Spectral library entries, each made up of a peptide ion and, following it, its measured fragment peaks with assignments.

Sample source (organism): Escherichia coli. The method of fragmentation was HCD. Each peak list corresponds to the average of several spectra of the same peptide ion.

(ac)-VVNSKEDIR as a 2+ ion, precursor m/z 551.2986
```text
- 110.072, 8
- 114.092, 36 = a1
- 120.081, 8
- 129.102, 21
- 130.086, 6
- 136.076, 6
- 141.102, 4
- 143.118, 9
- 147.113, 7
- 167.154, 8
- 171.113, 6
- 171.149, 11
- 173.129, 8
- 175.119, 19 = y1
- 185.165, 4
- 195.149, 24
- 199.144, 6
- 201.123, 5
- 213.160, 35 = a2
- 223.144, 21 = b2-H2O
- 241.155, 11 = b2
- 288.203, 100 = y2
- 403.230, 4 = y3
- 431.223, 5 = y7++
- 492.760, 4
- 515.780, 5
- 532.272, 10 = y4
- 533.786, 5
- 542.292, 26 = parent-H2O++
- 543.335, 11
- 660.367, 5 = y5
- 747.401, 12 = y6
- 796.384, 13 = b7-H2O
- 814.392, 8 = b7
- 844.417, 11 = y7-NH3
- 861.442, 63 = y7
- 903.453, 12
- 931.427, 4
- 933.497, 5
- 960.516, 7 = y8
```
Confidence in the match: confident